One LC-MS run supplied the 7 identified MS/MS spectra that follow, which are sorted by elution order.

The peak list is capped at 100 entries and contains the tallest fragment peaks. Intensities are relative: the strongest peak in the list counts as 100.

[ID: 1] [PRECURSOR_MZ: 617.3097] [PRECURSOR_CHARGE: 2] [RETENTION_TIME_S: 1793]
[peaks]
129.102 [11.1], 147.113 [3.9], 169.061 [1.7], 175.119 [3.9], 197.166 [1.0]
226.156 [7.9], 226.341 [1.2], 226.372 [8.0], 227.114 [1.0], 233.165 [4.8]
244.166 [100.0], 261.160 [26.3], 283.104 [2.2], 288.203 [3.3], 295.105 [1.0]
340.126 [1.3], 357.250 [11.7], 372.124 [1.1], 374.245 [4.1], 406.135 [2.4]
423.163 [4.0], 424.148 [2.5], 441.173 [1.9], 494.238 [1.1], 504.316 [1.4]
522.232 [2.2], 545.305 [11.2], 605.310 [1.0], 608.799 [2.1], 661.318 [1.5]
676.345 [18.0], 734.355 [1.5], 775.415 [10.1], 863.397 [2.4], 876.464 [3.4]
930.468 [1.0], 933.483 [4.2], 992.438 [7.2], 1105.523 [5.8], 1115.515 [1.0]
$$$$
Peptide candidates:
#1 KLEEELEGMR [90%]
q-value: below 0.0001; Residues whose order the peaks leave open: L6-M9
Fragment assignments: y1 at 175.119, y5 at 605.310, prec-NH3^2+ at 608.799, y6 at 734.355, y7 at 863.397, y8 at 992.438, y9 at 1105.523

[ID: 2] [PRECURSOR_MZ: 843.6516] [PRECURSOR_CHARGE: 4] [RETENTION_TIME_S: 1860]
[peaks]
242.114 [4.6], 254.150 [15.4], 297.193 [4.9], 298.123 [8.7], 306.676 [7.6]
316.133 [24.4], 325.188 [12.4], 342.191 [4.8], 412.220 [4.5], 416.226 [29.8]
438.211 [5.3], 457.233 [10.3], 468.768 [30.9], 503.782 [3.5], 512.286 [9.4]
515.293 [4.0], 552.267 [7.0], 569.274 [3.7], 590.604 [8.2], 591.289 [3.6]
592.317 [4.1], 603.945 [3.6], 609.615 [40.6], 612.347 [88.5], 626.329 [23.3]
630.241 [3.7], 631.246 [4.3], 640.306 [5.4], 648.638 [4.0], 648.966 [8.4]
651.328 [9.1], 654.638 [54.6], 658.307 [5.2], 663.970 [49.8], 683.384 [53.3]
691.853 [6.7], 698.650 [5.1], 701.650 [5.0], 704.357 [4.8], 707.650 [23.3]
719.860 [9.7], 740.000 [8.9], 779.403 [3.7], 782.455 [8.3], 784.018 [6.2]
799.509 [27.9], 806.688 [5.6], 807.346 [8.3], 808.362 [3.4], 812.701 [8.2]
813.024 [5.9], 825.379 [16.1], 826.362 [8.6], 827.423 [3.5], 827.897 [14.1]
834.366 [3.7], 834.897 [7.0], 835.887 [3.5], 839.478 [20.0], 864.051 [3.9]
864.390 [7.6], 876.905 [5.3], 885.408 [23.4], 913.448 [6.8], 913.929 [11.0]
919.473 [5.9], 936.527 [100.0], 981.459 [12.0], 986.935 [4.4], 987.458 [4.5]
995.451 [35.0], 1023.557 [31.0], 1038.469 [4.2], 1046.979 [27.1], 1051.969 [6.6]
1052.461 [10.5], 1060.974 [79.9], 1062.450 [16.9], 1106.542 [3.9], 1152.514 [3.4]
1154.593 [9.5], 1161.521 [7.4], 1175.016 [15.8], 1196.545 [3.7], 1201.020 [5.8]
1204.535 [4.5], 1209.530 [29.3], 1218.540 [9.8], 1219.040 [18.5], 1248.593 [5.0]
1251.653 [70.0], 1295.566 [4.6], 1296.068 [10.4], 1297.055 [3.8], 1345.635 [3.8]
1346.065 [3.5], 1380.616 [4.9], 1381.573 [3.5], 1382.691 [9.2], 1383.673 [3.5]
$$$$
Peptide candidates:
#1 RGGHHRPDSSTLHTDDGYMPMSPGVAPVPSGR [99%]
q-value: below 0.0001; Residues whose order the peaks leave open: R1-D8, S9-L12, T14-D15, P29-R32
Fragment assignments: int(SPG) at 242.114, int(PGV) at 254.150, int(PMS-H2O) at 298.123, y6^2+ at 306.676, int(PMS) at 316.133, int(PGVA) at 325.188, y7^2+ at 342.191, y4 at 416.226, b8^2+ at 457.233, y10^2+ at 468.768, y11^2+ at 512.286, y5 at 515.293, b15^3+ at 552.267, int(PMSPGV) at 569.274, b16^3+ at 590.604, b17^3+ at 609.615, y6 at 612.347, y13^2+ at 626.329, b12^2+ at 651.328, b18^3+ at 663.970, y7 at 683.384, y14^2+ at 691.853, b19^3+ at 707.650, b13^2+ at 719.860, b20^3+ at 740.000, y8 at 782.455, b22^3+ at 812.701, b15^2+ at 827.897, y9 at 839.478, b24^3+ at 864.051, b24^3+ iso1 at 864.390, b16-NH3^2+ at 876.905, b16^2+ at 885.408, b8 at 913.448, b17^2+ at 913.929, y10 at 936.527, b18-NH3^2+ at 986.935, b18^2+ at 995.451, y11 at 1023.557, b19-H2O^2+ at 1051.969, b19-NH3^2+ at 1052.461, b19^2+ at 1060.974, y12 at 1154.593, b21^2+ at 1175.016, b22-H2O^2+ at 1209.530, b22^2+ at 1218.540, b22^2+ iso1 at 1219.040, y13 at 1251.653, b24^2+ at 1295.566, b24^2+ iso1 at 1296.068, b26^2+ at 1380.616, y14 at 1382.691

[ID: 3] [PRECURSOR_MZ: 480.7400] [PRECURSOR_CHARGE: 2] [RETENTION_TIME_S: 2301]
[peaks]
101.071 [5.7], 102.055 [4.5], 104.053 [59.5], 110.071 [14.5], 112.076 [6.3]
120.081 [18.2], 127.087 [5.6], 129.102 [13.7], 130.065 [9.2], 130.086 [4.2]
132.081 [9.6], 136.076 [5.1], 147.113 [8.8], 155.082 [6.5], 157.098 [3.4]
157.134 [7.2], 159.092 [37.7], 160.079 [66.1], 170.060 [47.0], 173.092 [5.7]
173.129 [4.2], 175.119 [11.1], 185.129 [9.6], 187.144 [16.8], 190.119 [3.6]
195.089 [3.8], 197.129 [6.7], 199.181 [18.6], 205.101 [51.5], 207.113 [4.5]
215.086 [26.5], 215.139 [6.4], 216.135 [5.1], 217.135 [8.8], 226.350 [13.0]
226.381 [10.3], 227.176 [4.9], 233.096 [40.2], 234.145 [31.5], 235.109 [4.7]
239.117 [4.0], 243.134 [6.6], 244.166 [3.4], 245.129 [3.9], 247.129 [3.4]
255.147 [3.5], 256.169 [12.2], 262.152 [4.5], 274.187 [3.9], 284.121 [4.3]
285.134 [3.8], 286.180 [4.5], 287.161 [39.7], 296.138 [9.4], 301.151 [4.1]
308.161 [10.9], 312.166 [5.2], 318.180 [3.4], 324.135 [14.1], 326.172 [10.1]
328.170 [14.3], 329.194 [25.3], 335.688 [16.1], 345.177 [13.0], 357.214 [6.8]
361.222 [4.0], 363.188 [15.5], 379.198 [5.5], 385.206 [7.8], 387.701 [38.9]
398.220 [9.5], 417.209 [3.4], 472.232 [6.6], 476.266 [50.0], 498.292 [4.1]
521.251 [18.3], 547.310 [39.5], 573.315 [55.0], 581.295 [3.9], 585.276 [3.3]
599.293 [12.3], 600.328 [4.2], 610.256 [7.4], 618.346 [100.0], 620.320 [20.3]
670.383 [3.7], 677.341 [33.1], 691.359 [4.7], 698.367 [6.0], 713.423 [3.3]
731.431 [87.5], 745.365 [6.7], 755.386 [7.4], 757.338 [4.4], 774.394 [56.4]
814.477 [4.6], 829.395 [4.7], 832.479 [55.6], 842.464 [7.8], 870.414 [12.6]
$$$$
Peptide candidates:
#1 WPGVC[+57.0215]VSR [99%]
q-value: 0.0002; Residues whose order the peaks leave open: none
Fragment assignments: imm W at 159.092, y1 at 175.119, y2 at 262.152, y3 at 361.222, y7^2+ at 387.701, prec-NH3^2+ at 472.232, y4 at 521.251, y5 at 620.320, y6 at 677.341, y7 at 774.394

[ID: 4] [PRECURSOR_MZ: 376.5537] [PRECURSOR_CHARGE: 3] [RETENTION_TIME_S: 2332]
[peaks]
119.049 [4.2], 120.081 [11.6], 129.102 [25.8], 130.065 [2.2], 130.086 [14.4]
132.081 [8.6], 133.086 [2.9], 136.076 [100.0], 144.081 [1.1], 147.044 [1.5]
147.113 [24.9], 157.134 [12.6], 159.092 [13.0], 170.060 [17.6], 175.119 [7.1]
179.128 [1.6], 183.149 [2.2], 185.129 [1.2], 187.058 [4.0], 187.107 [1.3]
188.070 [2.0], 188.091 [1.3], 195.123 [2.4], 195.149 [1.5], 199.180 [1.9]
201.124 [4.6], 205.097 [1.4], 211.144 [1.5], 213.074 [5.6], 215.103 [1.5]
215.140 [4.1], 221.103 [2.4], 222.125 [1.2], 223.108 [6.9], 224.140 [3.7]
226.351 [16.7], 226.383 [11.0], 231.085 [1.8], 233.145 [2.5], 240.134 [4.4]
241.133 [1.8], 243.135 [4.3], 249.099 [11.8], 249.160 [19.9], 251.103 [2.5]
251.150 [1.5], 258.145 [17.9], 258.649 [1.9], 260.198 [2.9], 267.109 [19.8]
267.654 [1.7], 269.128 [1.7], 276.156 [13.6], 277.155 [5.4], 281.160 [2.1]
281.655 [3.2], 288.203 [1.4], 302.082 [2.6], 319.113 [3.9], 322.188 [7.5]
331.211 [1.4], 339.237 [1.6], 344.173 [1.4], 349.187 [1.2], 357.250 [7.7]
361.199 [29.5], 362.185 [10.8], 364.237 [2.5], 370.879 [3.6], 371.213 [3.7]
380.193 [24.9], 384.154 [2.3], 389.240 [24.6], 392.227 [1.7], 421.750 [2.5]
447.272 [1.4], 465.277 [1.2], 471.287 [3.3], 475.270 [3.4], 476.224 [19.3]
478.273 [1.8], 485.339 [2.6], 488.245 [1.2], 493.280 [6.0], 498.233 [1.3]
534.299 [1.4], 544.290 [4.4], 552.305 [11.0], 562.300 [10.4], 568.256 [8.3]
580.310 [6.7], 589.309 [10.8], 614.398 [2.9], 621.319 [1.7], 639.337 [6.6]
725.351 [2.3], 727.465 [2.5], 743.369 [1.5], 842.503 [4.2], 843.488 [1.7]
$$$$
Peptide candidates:
#1 WVDLEKPLK [90%]
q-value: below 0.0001; Residues whose order the peaks leave open: none
Fragment assignments: y1-H2O at 129.102, y1-NH3 at 130.086, y1 at 147.113, imm W at 159.092, y3^2+ at 179.128, y2 at 260.198, y3-H2O at 339.237, y3 at 357.250, y6^2+ at 364.237, prec-NH3^3+ at 370.879, prec-NH3^3+ iso1 at 371.213, y7^2+ at 421.750, y8^2+ at 471.287, y4 at 485.339, y5 at 614.398, y6 at 727.465, y7 at 842.503

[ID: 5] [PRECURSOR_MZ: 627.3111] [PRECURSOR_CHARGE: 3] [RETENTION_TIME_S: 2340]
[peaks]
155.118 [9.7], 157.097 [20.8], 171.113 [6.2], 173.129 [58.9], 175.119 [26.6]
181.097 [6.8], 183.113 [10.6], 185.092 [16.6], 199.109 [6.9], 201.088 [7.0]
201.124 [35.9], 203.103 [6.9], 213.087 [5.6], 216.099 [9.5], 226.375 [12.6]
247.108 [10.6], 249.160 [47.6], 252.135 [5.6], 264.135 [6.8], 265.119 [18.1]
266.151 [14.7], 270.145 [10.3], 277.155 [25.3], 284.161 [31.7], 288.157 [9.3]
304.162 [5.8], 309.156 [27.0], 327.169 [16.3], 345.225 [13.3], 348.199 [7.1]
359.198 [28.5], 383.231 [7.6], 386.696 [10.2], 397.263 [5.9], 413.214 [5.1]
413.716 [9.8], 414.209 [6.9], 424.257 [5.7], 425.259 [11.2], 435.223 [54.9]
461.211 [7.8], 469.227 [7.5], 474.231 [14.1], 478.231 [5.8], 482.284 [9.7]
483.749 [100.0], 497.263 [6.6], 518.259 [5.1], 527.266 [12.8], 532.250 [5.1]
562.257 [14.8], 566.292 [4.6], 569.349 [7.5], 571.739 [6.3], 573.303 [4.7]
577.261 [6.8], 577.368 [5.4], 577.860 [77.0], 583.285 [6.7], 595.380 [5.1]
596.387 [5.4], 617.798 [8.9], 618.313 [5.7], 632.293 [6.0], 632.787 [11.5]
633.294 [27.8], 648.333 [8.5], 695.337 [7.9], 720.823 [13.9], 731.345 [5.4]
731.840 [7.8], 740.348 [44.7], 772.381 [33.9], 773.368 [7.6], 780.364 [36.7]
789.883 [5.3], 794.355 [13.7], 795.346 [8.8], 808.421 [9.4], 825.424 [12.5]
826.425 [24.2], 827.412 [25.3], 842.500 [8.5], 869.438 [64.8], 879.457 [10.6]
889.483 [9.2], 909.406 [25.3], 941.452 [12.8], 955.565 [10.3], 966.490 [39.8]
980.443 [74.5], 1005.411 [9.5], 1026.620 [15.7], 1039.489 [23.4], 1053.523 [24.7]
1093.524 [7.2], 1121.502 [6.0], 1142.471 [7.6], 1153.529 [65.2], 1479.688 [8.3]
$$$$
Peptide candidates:
#1 ISTVPTQPDNPFSHPDK [99%]
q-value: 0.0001; Residues whose order the peaks leave open: I1-S2, P5-Q7, P8-D9, P11-F12, S13-H14, P15-K17
Fragment assignments: a2 at 173.129, b2-H2O at 183.113, b2 at 201.124, int(STV-H2O) at 270.145, b3-H2O at 284.161, int(STV) at 288.157, int(PTQ-H2O) at 309.156, int(PTQ) at 327.169, y3 at 359.198, b4-H2O at 383.231, y7^2+ at 414.209, y5 at 583.285, y11-H2O^2+ at 632.293, y11-NH3^2+ at 632.787, y13-H2O^2+ at 731.345, y13-NH3^2+ at 731.840, y13^2+ at 740.348, y14^2+ at 789.883, y7 at 827.412, y8 at 941.452, b10 at 1053.523, y10 at 1153.529, y13 at 1479.688

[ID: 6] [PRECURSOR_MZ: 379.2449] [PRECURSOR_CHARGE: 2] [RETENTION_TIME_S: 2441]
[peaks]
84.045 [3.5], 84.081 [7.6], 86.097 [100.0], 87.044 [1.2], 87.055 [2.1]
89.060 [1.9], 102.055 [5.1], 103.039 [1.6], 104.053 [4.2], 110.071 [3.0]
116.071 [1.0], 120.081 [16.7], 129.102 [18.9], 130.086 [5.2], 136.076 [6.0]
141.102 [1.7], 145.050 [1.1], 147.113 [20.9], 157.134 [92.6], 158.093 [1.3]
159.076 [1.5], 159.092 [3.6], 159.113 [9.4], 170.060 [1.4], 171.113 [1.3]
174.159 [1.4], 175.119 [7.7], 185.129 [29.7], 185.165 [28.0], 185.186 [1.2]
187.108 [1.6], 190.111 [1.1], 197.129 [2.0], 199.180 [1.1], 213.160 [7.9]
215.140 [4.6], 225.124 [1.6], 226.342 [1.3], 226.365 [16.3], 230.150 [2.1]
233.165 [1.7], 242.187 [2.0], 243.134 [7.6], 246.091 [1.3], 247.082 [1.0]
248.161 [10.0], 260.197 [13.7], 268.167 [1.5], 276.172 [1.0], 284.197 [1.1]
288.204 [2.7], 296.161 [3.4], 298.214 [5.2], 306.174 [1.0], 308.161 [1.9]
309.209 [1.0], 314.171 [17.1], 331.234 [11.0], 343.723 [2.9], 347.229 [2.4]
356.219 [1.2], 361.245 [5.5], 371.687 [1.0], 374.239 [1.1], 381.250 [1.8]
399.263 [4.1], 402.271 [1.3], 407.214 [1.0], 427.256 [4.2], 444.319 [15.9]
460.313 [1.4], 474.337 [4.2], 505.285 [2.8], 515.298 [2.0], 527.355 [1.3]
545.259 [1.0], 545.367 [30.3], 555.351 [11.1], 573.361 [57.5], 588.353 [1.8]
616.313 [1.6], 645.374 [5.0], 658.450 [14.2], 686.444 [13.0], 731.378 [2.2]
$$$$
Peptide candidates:
#1 ALELALK [99%]
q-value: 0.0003; Residues whose order the peaks leave open: none
Fragment assignments: imm E-H2O at 84.045, imm K-NH3 at 84.081, imm L/I at 86.097, imm E at 102.055, y1-H2O at 129.102, y1-NH3 at 130.086, y1 at 147.113, a2 at 157.134, b2 at 185.129, int(LE-CO) at 215.140, int(LE-H2O) at 225.124, y2-H2O at 242.187, int(LE) at 243.134, y2 at 260.197, b3-H2O at 296.161, int(LAL) at 298.214, b3 at 314.171, y3 at 331.234, y6^2+ at 343.723, int(LEL) at 356.219, a4 at 399.263, b4 at 427.256, y4 at 444.319, y5-H2O at 555.351, y5 at 573.361, y6 at 686.444
Another precursor seems to contribute: FKMPEMNIK [z=3] - b2 at 276.172, y3 at 374.239, b3 at 407.214, y4 at 505.285, y6 at 731.378

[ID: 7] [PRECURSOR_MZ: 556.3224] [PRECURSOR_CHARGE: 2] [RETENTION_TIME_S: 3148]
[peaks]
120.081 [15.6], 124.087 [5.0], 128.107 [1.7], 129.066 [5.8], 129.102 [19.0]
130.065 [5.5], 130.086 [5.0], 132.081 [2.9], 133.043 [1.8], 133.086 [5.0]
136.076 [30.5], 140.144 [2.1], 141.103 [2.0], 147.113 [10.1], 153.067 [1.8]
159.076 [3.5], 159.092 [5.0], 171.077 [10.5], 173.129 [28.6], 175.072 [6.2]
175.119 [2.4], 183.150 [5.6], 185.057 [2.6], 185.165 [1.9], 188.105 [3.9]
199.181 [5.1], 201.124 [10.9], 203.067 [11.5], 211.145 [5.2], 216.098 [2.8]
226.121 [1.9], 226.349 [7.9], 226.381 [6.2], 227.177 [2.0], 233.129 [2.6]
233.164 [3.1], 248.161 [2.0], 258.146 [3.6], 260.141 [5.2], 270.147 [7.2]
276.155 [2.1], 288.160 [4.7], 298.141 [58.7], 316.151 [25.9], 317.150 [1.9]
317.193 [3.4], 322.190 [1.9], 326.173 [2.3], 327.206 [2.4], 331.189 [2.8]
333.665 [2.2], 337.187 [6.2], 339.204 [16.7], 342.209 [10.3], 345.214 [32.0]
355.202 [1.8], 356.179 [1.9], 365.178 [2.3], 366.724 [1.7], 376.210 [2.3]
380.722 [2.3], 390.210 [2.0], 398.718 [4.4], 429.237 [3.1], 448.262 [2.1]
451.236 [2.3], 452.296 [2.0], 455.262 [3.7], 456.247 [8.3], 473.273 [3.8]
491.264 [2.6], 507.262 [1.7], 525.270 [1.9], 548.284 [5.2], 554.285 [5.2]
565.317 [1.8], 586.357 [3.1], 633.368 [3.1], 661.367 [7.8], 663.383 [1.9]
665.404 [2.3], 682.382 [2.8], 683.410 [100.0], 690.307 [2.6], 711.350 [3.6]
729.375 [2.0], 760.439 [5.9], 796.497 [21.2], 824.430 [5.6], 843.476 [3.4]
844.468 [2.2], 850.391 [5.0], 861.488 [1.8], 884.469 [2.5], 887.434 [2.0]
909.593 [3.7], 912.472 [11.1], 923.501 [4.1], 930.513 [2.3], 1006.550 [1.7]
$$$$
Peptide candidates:
#1 DSLLPLQPTK [99%]
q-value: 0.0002; Residues whose order the peaks leave open: D1-S2
Fragment assignments: y1-H2O at 129.102, y1-NH3 at 130.086, y1 at 147.113, int(SL-CO) at 173.129, a2 at 175.072, int(LP-CO) at 183.150, b2-H2O at 185.057, int(LL-CO) at 199.181, int(SL) at 201.124, b2 at 203.067, int(LP) at 211.145, int(QP) at 226.121, int(LL) at 227.177, y2 at 248.161, b3-H2O at 298.141, b3 at 316.151, y3-H2O at 327.206, int(PLQ) at 339.204, y6^2+ at 342.209, y3 at 345.214, b4 at 429.237, y4-H2O at 455.262, y4-NH3 at 456.247, y4 at 473.273, y5 at 586.357, y6-H2O at 665.404, y6 at 683.410, y7 at 796.497

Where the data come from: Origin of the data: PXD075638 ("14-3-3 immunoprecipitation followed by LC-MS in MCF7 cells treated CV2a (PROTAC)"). In terms of species, the sample is from Homo sapiens. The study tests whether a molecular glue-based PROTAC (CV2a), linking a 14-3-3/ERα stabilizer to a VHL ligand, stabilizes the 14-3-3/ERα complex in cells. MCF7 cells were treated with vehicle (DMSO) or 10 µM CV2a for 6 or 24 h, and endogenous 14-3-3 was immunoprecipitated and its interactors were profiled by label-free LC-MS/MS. Sample conditions: strain: MCF7; material: cells; extract: pan-14-3-3 immunoprecipitation. Proteins were proteolysed with trypsin. Instrument used: Orbitrap Exploris 480. Fragmentation used: HCD.